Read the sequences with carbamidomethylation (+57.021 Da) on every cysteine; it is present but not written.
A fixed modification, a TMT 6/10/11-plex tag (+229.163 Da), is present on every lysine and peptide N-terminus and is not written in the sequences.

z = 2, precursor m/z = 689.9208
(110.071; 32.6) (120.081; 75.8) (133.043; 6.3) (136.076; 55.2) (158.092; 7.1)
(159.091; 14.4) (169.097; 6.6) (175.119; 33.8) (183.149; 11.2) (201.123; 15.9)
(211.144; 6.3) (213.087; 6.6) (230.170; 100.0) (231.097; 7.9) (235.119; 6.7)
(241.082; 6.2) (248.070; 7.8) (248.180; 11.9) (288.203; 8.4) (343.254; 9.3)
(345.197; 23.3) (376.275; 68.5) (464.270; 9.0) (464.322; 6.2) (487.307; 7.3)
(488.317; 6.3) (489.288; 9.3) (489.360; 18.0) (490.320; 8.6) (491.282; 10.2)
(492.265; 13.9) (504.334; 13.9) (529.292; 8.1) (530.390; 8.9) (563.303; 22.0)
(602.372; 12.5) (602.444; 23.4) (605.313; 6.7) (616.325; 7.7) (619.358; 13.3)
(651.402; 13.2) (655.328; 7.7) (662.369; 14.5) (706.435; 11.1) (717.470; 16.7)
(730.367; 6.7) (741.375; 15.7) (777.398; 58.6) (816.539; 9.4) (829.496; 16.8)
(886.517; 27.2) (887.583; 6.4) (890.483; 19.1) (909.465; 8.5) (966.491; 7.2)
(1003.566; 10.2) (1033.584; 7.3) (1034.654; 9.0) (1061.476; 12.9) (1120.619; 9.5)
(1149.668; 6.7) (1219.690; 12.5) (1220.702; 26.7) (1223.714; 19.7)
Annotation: 120.081 (immonium F), 230.170 (tag ion), 345.197 (b(1)+), 376.275 (y(1)+), 464.270 (a(2)+), 489.360 (y(2)+), 492.265 (b(2)+), 563.303 (b(3)+), 602.444 (y(3)+), 662.369 (b(4)+), 717.470 (y(4)+), 777.398 (b(5)+), 816.539 (y(5)+), 887.583 (y(6)+), 890.483 (b(6)+), 1003.566 (b(7)+), 1034.654 (y(7)+)
Candidates, best first: {"DFAVDIIK": "99%"}
Chemical formula: C59[13C]8H109N11[15N]2O17 | Monoisotopic mass: 1377.8273 Da | Precursor error: -0.2 ppm | Bonds covered: 7 of 7 | Source protein: Inorganic pyrophosphatase (Ppa1, Q9D819) | Species: Mus musculus | Measured neutral mass: 1377.827 Da

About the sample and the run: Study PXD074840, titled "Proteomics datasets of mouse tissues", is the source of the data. The sample was obtained from Mus musculus. Tissue-resolved proteome and N-glycoproteome atlas of adult male and female C57BL/6N mice across many tissues. Each tissue was analysed as a TMT 11-plex set of five males and five females plus a pooled reference. Sample details: strain: C57BL/6N; sex: male and female mixed in TMT set. Peptides were generated by digestion with trypsin. Instrument used: Orbitrap Exploris 240. Fragmentation used: HCD.